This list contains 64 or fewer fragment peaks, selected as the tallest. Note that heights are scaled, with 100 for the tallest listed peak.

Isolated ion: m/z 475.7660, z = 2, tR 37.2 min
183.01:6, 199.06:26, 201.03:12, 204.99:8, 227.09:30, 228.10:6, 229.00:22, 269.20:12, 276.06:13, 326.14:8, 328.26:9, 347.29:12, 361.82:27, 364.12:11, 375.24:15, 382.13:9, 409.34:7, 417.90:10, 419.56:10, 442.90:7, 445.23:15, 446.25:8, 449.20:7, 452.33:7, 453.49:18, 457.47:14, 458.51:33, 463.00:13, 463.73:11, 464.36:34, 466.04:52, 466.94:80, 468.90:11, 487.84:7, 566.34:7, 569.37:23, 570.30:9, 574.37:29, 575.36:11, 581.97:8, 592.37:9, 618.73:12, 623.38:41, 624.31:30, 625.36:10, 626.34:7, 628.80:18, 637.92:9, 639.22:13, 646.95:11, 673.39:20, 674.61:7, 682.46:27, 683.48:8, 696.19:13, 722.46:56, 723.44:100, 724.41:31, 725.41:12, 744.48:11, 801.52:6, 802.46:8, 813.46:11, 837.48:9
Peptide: LDVGNAEVK[+6.0201] (very strong)
PTMs: a heavy SILAC label on K9
Chemical formula: C34[13C]6H69N11O15
Precursor error: -0.1 ppm
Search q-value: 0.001
Protein: B-cell receptor-associated protein 31 (BCAP31, P51572)
Residues: 168-176
Order taken from the database: A6-K9
Fragment ions: 466.94 = parent-H2O^2+; 722.46 = y_7; 623.38 = y_6; 227.09 = y_4^2+; 361.82 = y_7^2+; 229.00 = b_2; 201.03 = a_2; 328.26 = b_3; 837.48 = y_8; 452.33 = y_4; 566.34 = y_5

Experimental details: This sample is of Homo sapiens origin. Enzymatic digestion was performed using trypsin. The measurements used LTQ Orbitrap Elite as the mass spectrometer and CID for fragmentation. Expect fragment mass errors of up to 0.5 m/z.